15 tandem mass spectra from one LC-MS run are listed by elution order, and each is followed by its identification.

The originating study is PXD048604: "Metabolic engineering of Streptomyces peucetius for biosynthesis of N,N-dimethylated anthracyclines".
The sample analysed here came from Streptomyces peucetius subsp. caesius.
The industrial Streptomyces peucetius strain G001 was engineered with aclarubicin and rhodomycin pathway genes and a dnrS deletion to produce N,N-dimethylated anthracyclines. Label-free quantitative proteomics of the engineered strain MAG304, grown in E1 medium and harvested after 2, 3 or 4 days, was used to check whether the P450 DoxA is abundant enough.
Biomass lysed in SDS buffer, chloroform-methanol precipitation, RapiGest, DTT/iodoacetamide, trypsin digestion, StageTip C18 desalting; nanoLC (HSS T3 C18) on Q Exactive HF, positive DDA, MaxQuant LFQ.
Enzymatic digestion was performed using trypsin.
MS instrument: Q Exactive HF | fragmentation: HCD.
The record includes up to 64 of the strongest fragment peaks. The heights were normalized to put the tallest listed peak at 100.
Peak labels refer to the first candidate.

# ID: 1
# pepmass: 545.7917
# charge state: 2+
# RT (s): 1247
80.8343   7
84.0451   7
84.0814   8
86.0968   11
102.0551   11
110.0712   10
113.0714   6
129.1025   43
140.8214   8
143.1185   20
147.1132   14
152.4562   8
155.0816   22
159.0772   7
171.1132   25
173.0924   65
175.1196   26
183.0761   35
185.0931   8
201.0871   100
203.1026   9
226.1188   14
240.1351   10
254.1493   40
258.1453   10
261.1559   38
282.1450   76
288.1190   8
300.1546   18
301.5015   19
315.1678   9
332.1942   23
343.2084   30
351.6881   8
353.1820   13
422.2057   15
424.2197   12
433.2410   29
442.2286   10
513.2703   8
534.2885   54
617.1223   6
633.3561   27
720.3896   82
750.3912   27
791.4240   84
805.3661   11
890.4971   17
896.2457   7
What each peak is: 84.0451 imm E-H2O | 84.0814 imm K-NH3 | 102.0551 a1 | 129.1025 y1-H2O | 143.1185 internal-AV-CO | 147.1132 y1 | 159.0772 internal-AS | 171.1132 internal-AV | 173.0924 a2 | 183.0761 b2-H2O | 185.0931 internal-TT-H2O | 201.0871 b2 | 203.1026 internal-TT | 240.1351 internal-VAS-H2O | 258.1453 internal-VAS | 261.1559 y2 | 282.1450 b3-H2O | 300.1546 b3 | 315.1678 y3-NH3 | 332.1942 y3 | 353.1820 b4-H2O | 433.2410 y4 | 534.2885 y5 | 633.3561 y6 | 720.3896 y7 | 791.4240 y8 | 890.4971 y9
Candidate peptides: {"EAVASVTTANK": 0.99}
Formula: C45H79N13O18; Theoretical neutral mass: 1089.5666 Da; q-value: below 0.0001

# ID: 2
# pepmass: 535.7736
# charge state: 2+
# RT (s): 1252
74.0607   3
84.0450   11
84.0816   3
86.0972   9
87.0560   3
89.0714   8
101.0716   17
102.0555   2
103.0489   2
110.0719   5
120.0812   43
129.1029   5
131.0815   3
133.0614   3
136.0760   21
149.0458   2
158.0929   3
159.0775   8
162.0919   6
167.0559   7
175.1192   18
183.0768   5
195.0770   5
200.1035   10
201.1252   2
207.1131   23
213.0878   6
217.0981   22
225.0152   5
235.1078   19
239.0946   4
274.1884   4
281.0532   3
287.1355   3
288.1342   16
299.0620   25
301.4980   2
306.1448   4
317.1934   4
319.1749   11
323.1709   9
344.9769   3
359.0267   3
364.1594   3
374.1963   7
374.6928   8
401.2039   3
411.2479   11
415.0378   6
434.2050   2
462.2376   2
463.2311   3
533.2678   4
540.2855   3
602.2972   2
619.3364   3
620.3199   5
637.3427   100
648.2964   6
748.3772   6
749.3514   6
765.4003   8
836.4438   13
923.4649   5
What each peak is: 84.0450 imm E-H2O | 101.0716 imm Q | 102.0555 imm E | 110.0719 imm H | 120.0812 imm F | 131.0815 internal-SA-CO | 158.0929 y1-NH3 | 159.0775 internal-SA | 175.1192 y1 | 200.1035 internal-AQ | 207.1131 a2 | 217.0981 b2-H2O | 235.1078 b2 | 274.1884 y2 | 287.1355 internal-SAQ | 288.1342 b3-H2O | 306.1448 b3 | 319.1749 y5^2 | 364.1594 internal-PEH | 374.1963 y6-H2O^2 | 374.6928 y6-NH3^2 | 411.2479 y3 | 434.2050 b4 | 462.2376 y8^2 | 463.2311 internal-PEHV | 540.2855 y4 | 619.3364 y5-H2O | 620.3199 y5-NH3 | 637.3427 y5 | 748.3772 y6-NH3 | 765.4003 y6 | 836.4438 y7 | 923.4649 y8
Candidate peptides: {"FSAQPEHVR": 0.99}
Formula: C47H71N15O14; Theoretical neutral mass: 1069.5305 Da; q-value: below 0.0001

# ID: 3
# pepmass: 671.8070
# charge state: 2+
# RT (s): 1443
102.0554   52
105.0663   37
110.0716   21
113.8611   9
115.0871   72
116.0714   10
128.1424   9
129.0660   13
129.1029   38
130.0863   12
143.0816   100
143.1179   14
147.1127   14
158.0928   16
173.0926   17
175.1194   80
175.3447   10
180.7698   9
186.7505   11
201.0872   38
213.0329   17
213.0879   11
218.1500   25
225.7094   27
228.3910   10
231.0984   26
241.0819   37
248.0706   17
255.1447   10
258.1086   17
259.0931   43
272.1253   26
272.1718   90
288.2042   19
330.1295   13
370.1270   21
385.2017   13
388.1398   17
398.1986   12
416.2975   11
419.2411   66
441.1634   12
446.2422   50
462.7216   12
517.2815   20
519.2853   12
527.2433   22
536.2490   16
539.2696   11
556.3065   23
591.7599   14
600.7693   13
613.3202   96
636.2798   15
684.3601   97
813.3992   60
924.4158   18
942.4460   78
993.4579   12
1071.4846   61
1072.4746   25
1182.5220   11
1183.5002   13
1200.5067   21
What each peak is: 102.0554 imm E | 110.0716 imm H | 115.0871 a2 | 129.0660 internal-AG | 143.0816 b2 | 158.0928 y1-NH3 | 173.0926 internal-AE-CO | 175.1194 y1 | 201.0872 internal-AE | 231.0984 internal-EE-CO | 241.0819 internal-EE-H2O | 255.1447 y2-NH3 | 258.1086 internal-EAG | 259.0931 internal-EE | 272.1253 b3 | 272.1718 y2 | 330.1295 internal-AEE | 398.1986 y7-H2O^2 | 419.2411 y3 | 462.7216 y8-H2O^2 | 527.2433 y9-H2O^2 | 536.2490 y9^2 | 539.2696 y4-NH3 | 556.3065 y4 | 591.7599 y10-H2O^2 | 600.7693 y10^2 | 613.3202 y5 | 636.2798 y11^2 | 684.3601 y6 | 813.3992 y7 | 942.4460 y8 | 1071.4846 y9 | 1182.5220 y10-H2O | 1183.5002 y10-NH3
Candidate peptides: {"AAEEEEAGHFPR": 0.99}
Formula: C57H83N17O21; Theoretical neutral mass: 1341.5949 Da; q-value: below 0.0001

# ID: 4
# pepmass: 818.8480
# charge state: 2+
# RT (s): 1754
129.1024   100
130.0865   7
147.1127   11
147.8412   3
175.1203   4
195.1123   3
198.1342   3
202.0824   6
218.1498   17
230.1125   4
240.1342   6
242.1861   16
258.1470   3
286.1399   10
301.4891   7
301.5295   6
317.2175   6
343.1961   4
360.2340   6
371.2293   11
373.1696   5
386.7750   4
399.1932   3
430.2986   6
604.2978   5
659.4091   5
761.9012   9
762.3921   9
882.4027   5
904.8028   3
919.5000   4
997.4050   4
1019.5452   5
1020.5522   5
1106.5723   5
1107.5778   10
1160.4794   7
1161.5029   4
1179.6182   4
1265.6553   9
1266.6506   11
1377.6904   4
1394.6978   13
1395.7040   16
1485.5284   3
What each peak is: 175.1203 y1 | 202.0824 b3 | 360.2340 y3 | 604.2978 y5 | 882.4027 y7 | 997.4050 y8 | 1160.4794 y9
Candidate peptides: {"SGGAGFYDYDEDGKR": 0.90}
Formula: C70H97N19O27; Theoretical neutral mass: 1635.6801 Da; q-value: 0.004
Probable co-eluting peptide: IKESASTMQTQLVAK, charge 2, m/z 817.94; its peaks: 147.1127 y1 | 218.1498 y2 | 242.1861 b2 | 317.2175 y3 | 371.2293 b3 | 430.2986 y4 | 659.4091 y6 | 1019.5452 y9

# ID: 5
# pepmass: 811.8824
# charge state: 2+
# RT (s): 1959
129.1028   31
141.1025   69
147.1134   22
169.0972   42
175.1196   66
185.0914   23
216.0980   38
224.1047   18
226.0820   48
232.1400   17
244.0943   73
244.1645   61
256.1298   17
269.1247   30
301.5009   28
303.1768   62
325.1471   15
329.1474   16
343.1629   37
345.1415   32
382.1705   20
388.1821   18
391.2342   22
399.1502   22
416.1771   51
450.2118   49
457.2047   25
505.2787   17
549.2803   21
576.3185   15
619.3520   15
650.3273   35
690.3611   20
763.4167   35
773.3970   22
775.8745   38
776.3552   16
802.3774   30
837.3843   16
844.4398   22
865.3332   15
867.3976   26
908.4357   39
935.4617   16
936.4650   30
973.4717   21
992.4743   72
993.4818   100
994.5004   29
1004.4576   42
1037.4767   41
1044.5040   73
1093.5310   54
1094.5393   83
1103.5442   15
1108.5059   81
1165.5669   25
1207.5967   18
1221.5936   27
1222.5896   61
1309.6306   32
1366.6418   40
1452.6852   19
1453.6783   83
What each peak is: 129.1028 y1-H2O | 147.1134 y1 | 244.1645 y2 | 269.1247 b3-H2O | 343.1629 internal-NEV | 345.1415 internal-TNE | 388.1821 a4 | 391.2342 y3 | 399.1502 b4-NH3 | 416.1771 b4 | 505.2787 y4 | 576.3185 y5 | 690.3611 y6 | 773.3970 y7-CH4SO | 776.3552 y14^2 | 837.3843 y7 | 844.4398 y8-CH4SO | 908.4357 y8 | 973.4717 y9-CH4SO | 1037.4767 y9 | 1108.5059 y10 | 1207.5967 y11
Candidate peptides: {"ATNEVAEAM(+15.99)NANFPK": 0.99}
Formula: C68H107N19O25S; Theoretical neutral mass: 1621.7406 Da; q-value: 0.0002

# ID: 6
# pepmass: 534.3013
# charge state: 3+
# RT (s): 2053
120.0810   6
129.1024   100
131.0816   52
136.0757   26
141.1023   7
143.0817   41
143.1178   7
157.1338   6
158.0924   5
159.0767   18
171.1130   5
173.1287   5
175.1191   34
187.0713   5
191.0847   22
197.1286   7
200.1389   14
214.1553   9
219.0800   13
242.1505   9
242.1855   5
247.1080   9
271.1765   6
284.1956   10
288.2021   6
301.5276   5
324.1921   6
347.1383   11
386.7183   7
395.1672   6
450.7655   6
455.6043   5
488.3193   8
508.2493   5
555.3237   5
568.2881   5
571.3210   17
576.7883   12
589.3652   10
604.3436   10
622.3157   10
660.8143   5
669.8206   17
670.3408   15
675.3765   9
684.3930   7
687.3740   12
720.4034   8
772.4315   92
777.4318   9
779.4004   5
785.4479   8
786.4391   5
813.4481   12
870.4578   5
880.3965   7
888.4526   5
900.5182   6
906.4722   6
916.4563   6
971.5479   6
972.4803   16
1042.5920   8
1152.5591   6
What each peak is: 158.0924 y1-NH3 | 175.1191 y1 | 191.0847 a2 | 219.0800 b2 | 242.1505 internal-VAA | 271.1765 y2-NH3 | 284.1956 internal-LVA | 288.2021 y2 | 347.1383 b3 | 386.7183 y8^2 | 450.7655 y9^2 | 604.3436 y6 | 675.3765 y7 | 772.4315 y8 | 900.5182 y9 | 971.5479 y10 | 1042.5920 y11
Candidate peptides: {"SMQLVAAKPAGASTLR": 0.99}
Formula: C68H121N21O21S; Theoretical neutral mass: 1599.8767 Da; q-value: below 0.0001

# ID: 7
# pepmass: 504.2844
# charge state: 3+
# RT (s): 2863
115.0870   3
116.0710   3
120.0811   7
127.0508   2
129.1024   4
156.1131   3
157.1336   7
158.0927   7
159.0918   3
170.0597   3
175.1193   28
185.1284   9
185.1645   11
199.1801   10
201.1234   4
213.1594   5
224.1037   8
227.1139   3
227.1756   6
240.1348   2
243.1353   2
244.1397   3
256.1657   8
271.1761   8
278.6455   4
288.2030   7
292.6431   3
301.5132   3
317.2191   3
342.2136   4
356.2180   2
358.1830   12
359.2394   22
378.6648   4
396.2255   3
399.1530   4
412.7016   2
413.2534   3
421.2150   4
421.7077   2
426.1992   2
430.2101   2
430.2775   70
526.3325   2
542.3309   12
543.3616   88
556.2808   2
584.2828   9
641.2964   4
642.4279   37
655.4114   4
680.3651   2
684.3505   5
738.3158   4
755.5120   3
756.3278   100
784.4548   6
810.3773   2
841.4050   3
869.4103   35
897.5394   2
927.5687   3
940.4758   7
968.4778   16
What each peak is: 157.1336 internal-LA-CO | 158.0927 y1-NH3 | 175.1193 y1 | 185.1284 internal-LA | 185.1645 internal-IV-CO | 213.1594 internal-IV | 227.1139 b2-NH3 | 244.1397 b2 | 256.1657 internal-LAA | 271.1761 y2-NH3 | 288.2030 y2 | 292.6431 b5^2 | 342.2136 y3-NH3 | 358.1830 b3 | 359.2394 y3 | 378.6648 b7^2 | 399.1530 internal-PEGD | 413.2534 y4-NH3 | 426.1992 b8-H2O^2 | 430.2775 y4 | 526.3325 y5-NH3 | 543.3616 y5 | 556.2808 a5 | 584.2828 b5 | 641.2964 b6 | 642.4279 y6 | 738.3158 b7-H2O | 755.5120 y7 | 756.3278 b7 | 869.4103 b8 | 927.5687 y9 | 968.4778 b9
Candidate peptides: {"SRNPEGDIVLAALR": 0.99}
Formula: C64H111N21O21; Theoretical neutral mass: 1509.8263 Da; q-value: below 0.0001

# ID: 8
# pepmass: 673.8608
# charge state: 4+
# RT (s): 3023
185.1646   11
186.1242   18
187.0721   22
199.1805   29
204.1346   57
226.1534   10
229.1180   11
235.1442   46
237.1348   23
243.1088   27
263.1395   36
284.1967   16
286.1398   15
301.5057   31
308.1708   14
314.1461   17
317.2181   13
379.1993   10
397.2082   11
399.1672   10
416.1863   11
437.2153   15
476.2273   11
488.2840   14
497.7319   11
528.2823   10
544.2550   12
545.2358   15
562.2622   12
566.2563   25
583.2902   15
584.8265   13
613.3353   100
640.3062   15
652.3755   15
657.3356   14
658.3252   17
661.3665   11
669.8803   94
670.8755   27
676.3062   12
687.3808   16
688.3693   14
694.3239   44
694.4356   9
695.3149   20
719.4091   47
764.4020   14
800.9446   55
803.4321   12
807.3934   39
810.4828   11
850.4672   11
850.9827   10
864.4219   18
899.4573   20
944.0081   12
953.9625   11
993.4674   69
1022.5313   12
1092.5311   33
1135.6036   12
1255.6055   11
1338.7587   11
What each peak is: 186.1242 y2-H2O | 187.0721 internal-GE | 204.1346 y2 | 229.1180 internal-EV | 235.1442 internal-VY-CO | 237.1348 b2 | 243.1088 internal-QGG | 263.1395 internal-VY | 284.1967 internal-LGI | 286.1398 internal-GEV | 308.1708 b3 | 314.1461 internal-AQGG | 317.2181 y3 | 437.2153 b4 | 488.2840 y6 | 528.2823 y11^2 | 566.2563 b5 | 584.8265 y12^2 | 613.3353 y13^2 | 661.3665 y14-NH3^2 | 669.8803 y14^2 | 676.3062 b6-H2O | 687.3808 y8 | 694.3239 b6 | 719.4091 y15^2 | 800.9446 y16^2 | 807.3934 b7 | 850.4672 y17^2 | 864.4219 b8 | 899.4573 y10 | 993.4674 b9 | 1092.5311 b10 | 1255.6055 b11 | 1338.7587 y14
Candidate peptides: {"VHAEEQLGEVYVLGIRPDAQGGGLGK": 0.99}
Formula: C118H190N34O38; Theoretical neutral mass: 2691.3980 Da; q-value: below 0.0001

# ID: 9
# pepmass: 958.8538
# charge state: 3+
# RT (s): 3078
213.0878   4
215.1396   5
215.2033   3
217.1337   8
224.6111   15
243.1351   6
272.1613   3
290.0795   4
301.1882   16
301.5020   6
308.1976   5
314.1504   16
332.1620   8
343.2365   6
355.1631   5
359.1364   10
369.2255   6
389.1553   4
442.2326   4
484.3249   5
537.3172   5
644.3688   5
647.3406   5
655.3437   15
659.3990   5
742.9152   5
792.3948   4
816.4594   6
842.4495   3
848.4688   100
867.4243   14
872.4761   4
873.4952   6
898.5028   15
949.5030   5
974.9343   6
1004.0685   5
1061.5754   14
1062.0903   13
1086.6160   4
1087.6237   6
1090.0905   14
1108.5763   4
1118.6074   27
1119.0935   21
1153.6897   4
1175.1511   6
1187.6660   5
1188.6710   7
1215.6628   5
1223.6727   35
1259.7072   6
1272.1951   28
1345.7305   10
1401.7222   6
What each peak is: 308.1976 internal-PPL | 314.1504 b3-H2O | 332.1620 b3 | 369.2255 y3 | 537.3172 y5 | 848.4688 y26^3 | 898.5028 y18^2 | 1061.5754 y21^2 | 1090.0905 y22^2 | 1118.6074 y23^2 | 1175.1511 y24^2 | 1223.6727 y25^2 | 1272.1951 y26^2 | 1345.7305 y27^2
Candidate peptides: {"SPFPPLGGPQTGPGTGPNPILAQRPAPPR": 0.90}
Formula: C130H204N38O36; Theoretical neutral mass: 2873.5300 Da; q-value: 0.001

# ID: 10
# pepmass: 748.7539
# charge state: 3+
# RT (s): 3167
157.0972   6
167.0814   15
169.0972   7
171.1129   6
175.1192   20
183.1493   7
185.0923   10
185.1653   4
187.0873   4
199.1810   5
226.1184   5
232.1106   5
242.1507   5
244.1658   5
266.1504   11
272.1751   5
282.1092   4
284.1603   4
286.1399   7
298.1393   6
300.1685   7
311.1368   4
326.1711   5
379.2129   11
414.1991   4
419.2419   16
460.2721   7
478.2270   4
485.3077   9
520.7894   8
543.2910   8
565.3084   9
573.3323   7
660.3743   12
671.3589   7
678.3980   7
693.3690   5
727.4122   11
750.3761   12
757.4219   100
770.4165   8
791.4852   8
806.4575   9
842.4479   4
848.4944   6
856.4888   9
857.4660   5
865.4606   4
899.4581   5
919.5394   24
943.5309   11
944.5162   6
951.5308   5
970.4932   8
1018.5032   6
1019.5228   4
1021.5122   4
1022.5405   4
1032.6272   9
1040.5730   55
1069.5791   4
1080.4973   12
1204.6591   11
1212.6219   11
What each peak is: 157.0972 internal-GV | 167.0814 internal-PS-H2O | 171.1129 internal-LG | 175.1192 y1 | 185.0923 internal-PS | 242.1507 internal-LGA | 266.1504 internal-PSV-H2O | 284.1603 internal-PSV | 286.1399 internal-IGD | 379.2129 y7^2 | 460.2721 b9^2 | 520.7894 y10^2 | 565.3084 b5 | 573.3323 y5 | 660.3743 y6 | 678.3980 b6 | 757.4219 y7 | 791.4852 b7 | 848.4944 b8 | 856.4888 y8 | 919.5394 b9 | 943.5309 y9 | 1032.6272 b10 | 1040.5730 y10 | 1204.6591 b12 | 1212.6219 y12
Candidate peptides: {"KHDAILLGAIGDPSVPSGVLER": 0.99}
Formula: C99H166N28O31; Theoretical neutral mass: 2243.2274 Da; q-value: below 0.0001

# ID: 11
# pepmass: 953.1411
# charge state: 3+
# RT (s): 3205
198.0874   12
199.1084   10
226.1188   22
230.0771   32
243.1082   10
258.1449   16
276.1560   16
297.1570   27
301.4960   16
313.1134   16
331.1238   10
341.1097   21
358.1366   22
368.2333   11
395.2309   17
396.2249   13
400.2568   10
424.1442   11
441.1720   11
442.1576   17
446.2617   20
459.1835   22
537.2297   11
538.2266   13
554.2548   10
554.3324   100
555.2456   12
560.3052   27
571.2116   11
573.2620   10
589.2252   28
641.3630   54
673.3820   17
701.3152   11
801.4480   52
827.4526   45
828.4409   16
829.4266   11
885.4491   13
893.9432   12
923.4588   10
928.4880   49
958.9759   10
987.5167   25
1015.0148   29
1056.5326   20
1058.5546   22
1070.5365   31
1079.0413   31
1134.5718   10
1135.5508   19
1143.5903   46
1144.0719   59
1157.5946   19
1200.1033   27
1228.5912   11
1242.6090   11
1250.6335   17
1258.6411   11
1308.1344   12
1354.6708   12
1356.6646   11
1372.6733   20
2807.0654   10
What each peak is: 230.0771 internal-ND | 243.1082 b3 | 258.1449 y2-H2O | 276.1560 y2 | 313.1134 internal-NDT-H2O | 331.1238 internal-NDT | 341.1097 b4-NH3 | 358.1366 b4 | 441.1720 b5-H2O | 442.1576 b5-NH3 | 446.2617 y4 | 459.1835 b5 | 554.2548 b6-H2O | 555.2456 b6-NH3 | 560.3052 y5 | 673.3820 y6 | 701.3152 b7 | 801.4480 y8 | 829.4266 y15^2 | 885.4491 y16-NH3^2 | 893.9432 y16^2 | 987.5167 y9 | 1015.0148 y18^2 | 1058.5546 y10 | 1070.5365 y19-NH3^2 | 1079.0413 y19^2 | 1134.5718 y20-H2O^2 | 1143.5903 y20^2 | 1200.1033 y21^2 | 1250.6335 y22^2 | 1308.1344 y23^2 | 1356.6646 y24-NH3^2
Candidate peptides: {"GANDTLEQLEEARDKEAWGAINGLEK": 0.99}
Formula: C121H193N35O45; Theoretical neutral mass: 2856.3890 Da; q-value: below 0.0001

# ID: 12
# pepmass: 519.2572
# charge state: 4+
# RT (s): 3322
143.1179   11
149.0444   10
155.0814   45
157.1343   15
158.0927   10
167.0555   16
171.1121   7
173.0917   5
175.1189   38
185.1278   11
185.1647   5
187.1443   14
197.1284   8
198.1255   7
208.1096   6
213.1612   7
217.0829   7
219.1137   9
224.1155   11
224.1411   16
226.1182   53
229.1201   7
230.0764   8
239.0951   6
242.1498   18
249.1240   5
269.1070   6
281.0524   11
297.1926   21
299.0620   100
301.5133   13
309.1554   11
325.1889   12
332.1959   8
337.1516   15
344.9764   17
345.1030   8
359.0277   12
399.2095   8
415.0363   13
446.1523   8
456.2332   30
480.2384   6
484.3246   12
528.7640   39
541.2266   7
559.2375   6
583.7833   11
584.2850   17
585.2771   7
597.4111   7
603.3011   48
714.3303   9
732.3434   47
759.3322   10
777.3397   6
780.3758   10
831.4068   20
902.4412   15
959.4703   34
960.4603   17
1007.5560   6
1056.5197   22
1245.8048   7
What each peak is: 143.1179 internal-AV-CO | 155.0814 internal-PG | 157.1343 internal-AL-CO | 158.0927 y1-NH3 | 171.1121 internal-AV | 175.1189 y1 | 185.1278 internal-AL | 198.1255 internal-QP-CO | 217.0829 internal-DT | 219.1137 internal-FA | 226.1182 internal-QP | 229.1201 internal-VE | 230.0764 b3 | 242.1498 internal-LQ | 325.1889 internal-PGAV | 332.1959 internal-LFA | 345.1030 b4 | 399.2095 y3 | 446.1523 b5 | 456.2332 y4 | 480.2384 y9^2 | 528.7640 y10^2 | 541.2266 b6-H2O | 559.2375 b6 | 583.7833 y11-H2O^2 | 584.2850 y11-NH3^2 | 603.3011 y5 | 714.3303 y6-H2O | 732.3434 y6 | 759.3322 b8-H2O | 777.3397 b8 | 831.4068 y7 | 902.4412 y8 | 959.4703 y9 | 1056.5197 y10
Candidate peptides: {"GGDDTLFALQPGAVEFGSHR": 0.99}
Formula: C91H136N26O30; Theoretical neutral mass: 2072.9916 Da; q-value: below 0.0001

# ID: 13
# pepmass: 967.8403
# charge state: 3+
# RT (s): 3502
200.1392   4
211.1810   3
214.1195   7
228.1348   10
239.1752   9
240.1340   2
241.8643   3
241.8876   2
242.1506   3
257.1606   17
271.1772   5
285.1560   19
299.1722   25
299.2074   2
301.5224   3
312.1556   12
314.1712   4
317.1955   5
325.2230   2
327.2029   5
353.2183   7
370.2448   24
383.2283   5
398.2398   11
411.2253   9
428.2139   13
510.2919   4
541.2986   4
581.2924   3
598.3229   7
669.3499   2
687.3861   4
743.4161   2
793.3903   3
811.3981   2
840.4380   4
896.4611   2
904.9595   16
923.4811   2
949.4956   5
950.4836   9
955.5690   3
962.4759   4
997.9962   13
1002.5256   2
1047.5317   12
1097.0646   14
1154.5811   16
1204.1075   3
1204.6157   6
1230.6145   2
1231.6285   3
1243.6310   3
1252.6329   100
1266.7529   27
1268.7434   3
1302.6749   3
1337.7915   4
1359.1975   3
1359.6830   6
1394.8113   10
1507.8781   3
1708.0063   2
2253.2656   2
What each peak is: 214.1195 internal-GGV | 242.1506 b3 | 271.1772 a4 | 285.1560 internal-AGGV | 299.1722 b4 | 312.1556 internal-PVD | 314.1712 internal-VDV | 317.1955 y3 | 353.2183 internal-GVPV | 370.2448 a5 | 398.2398 b5 | 411.2253 internal-VPVD | 510.2919 internal-PVDVV | 687.3861 y6 | 840.4380 y15^2 | 896.4611 y16-NH3^2 | 904.9595 y16^2 | 950.4836 b19^2 | 962.4759 y17^2 | 997.9962 y18^2 | 1002.5256 y9 | 1047.5317 y19^2 | 1097.0646 y20^2 | 1154.5811 y21^2 | 1204.1075 y22^2 | 1204.6157 b13-H2O | 1243.6310 y23-H2O^2 | 1252.6329 y23^2 | 1359.1975 y26^2
Candidate peptides: {"LAGGVPVDVVADETTGYRVSVEQLEAAR": 0.99}
Formula: C125H205N35O44; Theoretical neutral mass: 2900.4880 Da; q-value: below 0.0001

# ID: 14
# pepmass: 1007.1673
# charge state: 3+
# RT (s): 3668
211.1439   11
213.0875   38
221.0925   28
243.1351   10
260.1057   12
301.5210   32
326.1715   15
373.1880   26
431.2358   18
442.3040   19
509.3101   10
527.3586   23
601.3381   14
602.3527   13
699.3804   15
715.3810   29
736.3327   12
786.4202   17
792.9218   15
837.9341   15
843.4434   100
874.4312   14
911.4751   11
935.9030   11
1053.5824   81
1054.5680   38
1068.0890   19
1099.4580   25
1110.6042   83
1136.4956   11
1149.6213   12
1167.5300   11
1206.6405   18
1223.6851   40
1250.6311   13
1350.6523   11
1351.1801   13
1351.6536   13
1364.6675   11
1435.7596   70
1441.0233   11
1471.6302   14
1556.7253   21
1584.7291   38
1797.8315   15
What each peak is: 211.1439 internal-LP | 213.0875 internal-PD | 221.0925 b2 | 260.1057 internal-VC(+57.02) | 326.1715 internal-LPD | 373.1880 internal-PFQ | 431.2358 y4 | 601.3381 y6 | 715.3810 y7 | 736.3327 b12^2 | 786.4202 y8 | 843.4434 y9 | 1053.5824 y11 | 1099.4580 b9 | 1110.6042 y12 | 1206.6405 y13-NH3 | 1223.6851 y13 | 1350.6523 y25^2 | 1435.7596 y15 | 1471.6302 b12 | 1556.7253 a13 | 1584.7291 b13
Candidate peptides: {"GYVC(+57.02)ENYGRPFQLPDLGPIGANGLANAR": 0.90}
Formula: C133H203N39O40S; Theoretical neutral mass: 3018.4770 Da; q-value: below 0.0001

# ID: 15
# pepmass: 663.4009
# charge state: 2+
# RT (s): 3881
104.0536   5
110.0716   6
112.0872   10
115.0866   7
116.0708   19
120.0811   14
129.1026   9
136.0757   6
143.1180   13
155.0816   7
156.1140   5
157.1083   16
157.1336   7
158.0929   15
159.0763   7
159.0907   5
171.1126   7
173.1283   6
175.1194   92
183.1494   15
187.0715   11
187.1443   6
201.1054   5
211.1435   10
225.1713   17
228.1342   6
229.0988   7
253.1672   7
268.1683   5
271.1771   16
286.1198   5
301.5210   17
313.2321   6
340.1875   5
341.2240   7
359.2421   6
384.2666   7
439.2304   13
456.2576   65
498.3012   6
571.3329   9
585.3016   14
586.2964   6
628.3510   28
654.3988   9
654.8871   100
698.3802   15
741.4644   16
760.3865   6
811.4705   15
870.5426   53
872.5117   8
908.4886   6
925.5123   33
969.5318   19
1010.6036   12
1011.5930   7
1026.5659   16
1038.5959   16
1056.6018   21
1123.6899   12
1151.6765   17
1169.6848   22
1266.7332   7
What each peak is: 112.0872 imm R-NH3 | 157.1083 y1-H2O | 158.0929 y1-NH3 | 159.0763 internal-AD-CO | 175.1194 y1 | 187.0715 internal-AD | 228.1342 internal-LN | 253.1672 b2-NH3 | 271.1771 y2-NH3 | 313.2321 a3 | 384.2666 y3-NH3 | 439.2304 b4-NH3 | 456.2576 b4 | 498.3012 y4-NH3 | 585.3016 b5 | 654.3988 prec-H2O^2 | 654.8871 prec-NH3^2 | 698.3802 b6 | 811.4705 b7 | 870.5426 y7 | 908.4886 b8-NH3 | 925.5123 b8 | 1010.6036 a9 | 1038.5959 b9 | 1056.6018 y9 | 1123.6899 a10 | 1151.6765 b10 | 1169.6848 y10
Candidate peptides: {"RLADELLNLLR": 0.99}
Formula: C58H104N18O17; Theoretical neutral mass: 1324.7827 Da; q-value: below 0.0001